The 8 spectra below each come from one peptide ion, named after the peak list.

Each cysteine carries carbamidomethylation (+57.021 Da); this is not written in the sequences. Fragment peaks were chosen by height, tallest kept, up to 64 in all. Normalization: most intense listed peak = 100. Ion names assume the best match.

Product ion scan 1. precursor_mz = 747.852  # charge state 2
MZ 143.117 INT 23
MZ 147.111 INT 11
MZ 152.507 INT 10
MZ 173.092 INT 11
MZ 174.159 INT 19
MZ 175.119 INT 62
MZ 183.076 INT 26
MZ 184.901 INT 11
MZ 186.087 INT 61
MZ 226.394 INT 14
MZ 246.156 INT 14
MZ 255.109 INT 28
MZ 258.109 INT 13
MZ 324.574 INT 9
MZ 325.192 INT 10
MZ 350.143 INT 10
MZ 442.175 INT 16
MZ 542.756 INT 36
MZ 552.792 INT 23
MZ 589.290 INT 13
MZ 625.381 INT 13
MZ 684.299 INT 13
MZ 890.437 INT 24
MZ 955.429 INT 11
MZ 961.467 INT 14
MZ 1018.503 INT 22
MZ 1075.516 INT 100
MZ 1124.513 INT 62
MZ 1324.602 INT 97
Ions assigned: y1 +R = 175.119, y5 = 589.290, y8 +GML = 890.437, y9 +A = 961.467, y10 +G = 1018.503, y11 +G = 1075.516, b2 +NA = 186.087, b3-H2O = 255.109
Top hit: NASFGGAGMLAVEDR
Confidence: 99%
Other possibilities: none
Mods: none
Residues the ladder does not order: N1-A2, S3-F4, G8-L10, A11-D14

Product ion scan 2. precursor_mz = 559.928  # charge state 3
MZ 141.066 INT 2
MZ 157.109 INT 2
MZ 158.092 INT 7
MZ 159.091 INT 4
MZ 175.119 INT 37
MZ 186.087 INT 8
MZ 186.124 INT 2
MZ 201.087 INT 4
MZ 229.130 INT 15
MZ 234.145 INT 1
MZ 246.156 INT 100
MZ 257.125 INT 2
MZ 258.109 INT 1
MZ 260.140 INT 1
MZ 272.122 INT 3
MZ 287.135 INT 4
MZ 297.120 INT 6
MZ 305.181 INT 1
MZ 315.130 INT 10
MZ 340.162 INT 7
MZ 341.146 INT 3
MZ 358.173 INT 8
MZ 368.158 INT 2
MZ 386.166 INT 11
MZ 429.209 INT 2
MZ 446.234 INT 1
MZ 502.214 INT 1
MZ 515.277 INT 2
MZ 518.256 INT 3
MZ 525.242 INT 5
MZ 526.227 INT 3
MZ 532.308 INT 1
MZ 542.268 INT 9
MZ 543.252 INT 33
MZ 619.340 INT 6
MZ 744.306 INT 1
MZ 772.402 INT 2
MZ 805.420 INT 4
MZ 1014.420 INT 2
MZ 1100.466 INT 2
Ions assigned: y2 +SK = 234.145, y3 +A = 305.181, y5 +NL = 532.308, y6 +S = 619.340, y7 +W = 805.420, b4 = 502.214, y5-NH3 = 515.277, imm W = 159.091
Top hit: KEEDQNEWSNLASK
Confidence: 90%
Other possibilities: none
Mods: none
Residues the ladder does not order: K1-D4, Q5-E7, N10-L11, S13-K14

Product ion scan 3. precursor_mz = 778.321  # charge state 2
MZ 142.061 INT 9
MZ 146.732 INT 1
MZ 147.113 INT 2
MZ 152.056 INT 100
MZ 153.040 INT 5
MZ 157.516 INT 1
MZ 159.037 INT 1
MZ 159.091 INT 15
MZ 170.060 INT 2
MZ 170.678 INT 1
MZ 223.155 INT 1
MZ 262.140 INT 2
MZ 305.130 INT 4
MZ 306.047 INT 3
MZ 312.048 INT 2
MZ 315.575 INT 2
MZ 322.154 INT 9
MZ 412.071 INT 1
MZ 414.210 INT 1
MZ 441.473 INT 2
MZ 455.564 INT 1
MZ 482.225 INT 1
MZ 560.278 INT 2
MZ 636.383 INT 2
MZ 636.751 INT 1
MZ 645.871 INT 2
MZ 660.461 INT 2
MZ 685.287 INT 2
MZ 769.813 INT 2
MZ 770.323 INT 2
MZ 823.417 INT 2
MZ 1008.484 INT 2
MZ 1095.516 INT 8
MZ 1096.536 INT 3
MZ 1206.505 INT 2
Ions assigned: y1 +K = 147.113, y2 +D = 262.140, y4 +GY = 482.225, y10 = 1206.505, y11^2 +Y = 685.287, a2 = 322.154, precursor-NH3^2 = 769.813, imm W = 159.091
Top hit: WYDDEDHIGYDK
Confidence: 90%
Other possibilities: none
Mods: none
Residues the ladder does not order: D3-I8, G9-Y10

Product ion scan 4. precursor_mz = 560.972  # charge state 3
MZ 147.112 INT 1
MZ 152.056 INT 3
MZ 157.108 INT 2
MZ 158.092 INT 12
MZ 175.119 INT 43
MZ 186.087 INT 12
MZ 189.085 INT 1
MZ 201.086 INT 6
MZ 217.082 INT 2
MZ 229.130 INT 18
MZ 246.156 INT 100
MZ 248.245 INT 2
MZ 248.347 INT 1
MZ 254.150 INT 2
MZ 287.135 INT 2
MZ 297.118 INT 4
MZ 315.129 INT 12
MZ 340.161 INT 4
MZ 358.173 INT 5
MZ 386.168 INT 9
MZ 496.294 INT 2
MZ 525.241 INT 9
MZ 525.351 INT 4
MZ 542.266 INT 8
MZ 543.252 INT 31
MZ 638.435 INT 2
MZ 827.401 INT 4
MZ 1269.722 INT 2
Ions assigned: y1 +R = 175.119, y4 +LAH = 496.294, y7 +SED = 827.401, b5 = 525.351, b6 +L = 638.435, y1-H2O = 157.108, y1-NH3 = 158.092
Top hit: RLAIALSESEDLAHR
Confidence: 90%
Other possibilities: none
Mods: none
Residues the ladder does not order: R1-A5, S7-E8, S9-D11, L12-H14

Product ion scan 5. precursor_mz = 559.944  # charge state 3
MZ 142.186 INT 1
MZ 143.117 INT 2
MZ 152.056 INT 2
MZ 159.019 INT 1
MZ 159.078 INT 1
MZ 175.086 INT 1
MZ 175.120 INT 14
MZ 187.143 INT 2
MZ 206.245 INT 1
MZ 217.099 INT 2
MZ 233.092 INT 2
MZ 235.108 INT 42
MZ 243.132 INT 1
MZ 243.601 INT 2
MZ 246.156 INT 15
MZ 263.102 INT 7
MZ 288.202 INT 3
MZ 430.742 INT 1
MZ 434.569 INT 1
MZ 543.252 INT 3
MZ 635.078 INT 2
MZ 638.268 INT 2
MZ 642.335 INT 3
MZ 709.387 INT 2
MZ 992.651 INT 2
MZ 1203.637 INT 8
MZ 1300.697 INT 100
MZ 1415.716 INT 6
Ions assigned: y1 +R = 175.120, y10 = 1203.637, y11 +P = 1300.697, y12 +D = 1415.716, b2 +DF = 263.102, y11-NH3^2 = 642.335, a2 = 235.108
Top hit: DFDPTNIVEQTSRR
Confidence: 90%
Other possibilities: none
Mods: none
Residues the ladder does not order: D1-F2, T5-R13

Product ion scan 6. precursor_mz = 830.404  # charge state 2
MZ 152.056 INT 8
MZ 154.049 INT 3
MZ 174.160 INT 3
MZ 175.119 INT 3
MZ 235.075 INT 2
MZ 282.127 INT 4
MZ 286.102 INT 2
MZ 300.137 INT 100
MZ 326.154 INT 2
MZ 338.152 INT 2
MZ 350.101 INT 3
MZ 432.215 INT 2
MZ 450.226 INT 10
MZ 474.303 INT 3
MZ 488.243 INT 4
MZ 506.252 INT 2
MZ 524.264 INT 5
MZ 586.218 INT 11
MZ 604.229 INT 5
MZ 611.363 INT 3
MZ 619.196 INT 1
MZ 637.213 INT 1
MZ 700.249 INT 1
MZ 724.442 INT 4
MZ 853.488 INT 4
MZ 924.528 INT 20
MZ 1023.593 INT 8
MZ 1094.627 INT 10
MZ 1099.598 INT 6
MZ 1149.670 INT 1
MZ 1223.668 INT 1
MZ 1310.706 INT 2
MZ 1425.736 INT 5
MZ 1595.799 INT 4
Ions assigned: y1 +R = 175.119, y4 +SVL = 474.303, y5 +H = 611.363, y6 +L = 724.442, y7 +E = 853.488, y8 +A = 924.528, y9 +V = 1023.593, y10 +A = 1094.627, y11 +E = 1223.668, y12 +S = 1310.706, y13 +D = 1425.736, b2 +SM(ox) = 235.075, b3 +D = 350.101, b6 +SEA = 637.213, b3-CH4SO = 286.102, b6-H2O = 619.196
Top hit: SM(ox)DSEAVAELHSVLR
Confidence: 99%
Other possibilities: none
Mods: oxidation on M2
Residues the ladder does not order: S1-M2, S12-L14

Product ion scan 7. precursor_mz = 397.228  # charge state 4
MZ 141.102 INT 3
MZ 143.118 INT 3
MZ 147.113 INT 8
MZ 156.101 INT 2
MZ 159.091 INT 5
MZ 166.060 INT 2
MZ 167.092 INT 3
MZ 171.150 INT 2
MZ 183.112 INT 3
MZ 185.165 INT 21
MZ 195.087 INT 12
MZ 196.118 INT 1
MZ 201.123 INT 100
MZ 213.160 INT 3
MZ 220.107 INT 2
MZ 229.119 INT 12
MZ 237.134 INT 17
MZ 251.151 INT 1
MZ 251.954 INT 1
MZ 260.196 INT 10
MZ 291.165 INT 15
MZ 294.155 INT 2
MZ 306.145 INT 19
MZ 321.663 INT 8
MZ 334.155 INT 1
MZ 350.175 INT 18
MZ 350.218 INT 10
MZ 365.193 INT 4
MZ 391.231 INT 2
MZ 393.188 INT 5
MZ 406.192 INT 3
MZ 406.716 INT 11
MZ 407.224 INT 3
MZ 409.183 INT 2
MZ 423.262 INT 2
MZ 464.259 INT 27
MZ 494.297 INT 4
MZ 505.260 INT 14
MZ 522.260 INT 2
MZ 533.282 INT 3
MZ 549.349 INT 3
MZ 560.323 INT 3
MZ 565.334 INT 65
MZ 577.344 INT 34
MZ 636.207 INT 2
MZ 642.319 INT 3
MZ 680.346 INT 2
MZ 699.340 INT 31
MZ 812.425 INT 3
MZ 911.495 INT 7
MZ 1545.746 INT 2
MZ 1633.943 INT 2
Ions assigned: y1 +K = 147.113, b2 +LD = 229.119, b7 = 699.340, b8 +L = 812.425, a2 = 201.123
Top hit: LDGDVQALKETIRK
Confidence: 90%
Other possibilities: none
Mods: none
Residues the ladder does not order: L1-D2, G3-A7, K9-R13

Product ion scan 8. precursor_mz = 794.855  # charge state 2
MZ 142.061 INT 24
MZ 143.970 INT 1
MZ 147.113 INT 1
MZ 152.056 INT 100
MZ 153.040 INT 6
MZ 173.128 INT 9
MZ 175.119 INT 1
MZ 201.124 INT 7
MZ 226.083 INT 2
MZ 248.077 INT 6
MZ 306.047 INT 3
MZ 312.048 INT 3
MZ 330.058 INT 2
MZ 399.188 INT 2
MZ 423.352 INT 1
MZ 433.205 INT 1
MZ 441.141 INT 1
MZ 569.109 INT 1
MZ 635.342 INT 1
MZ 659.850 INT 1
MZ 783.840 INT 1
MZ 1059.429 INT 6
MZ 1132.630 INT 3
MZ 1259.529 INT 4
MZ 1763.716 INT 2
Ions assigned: y1 +K = 147.113, y8 = 1059.429, y10 +SI = 1259.529, b2 +SL = 201.124, b4-H2O = 399.188, a2 = 173.128
Top hit: SLESICTEEYTEK
Confidence: 90%
Other possibilities: none
Mods: only the fixed ones
Residues the ladder does not order: S1-L2, S4-I5, C6-E12

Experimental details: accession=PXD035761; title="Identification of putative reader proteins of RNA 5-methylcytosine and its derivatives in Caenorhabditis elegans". The sample analysed here came from Caenorhabditis elegans. The digest was prepared with trypsin. Instrument = Q Exactive. Peaks come from MaxQuant's processed lists, in which most multiply charged fragments are given as 1+.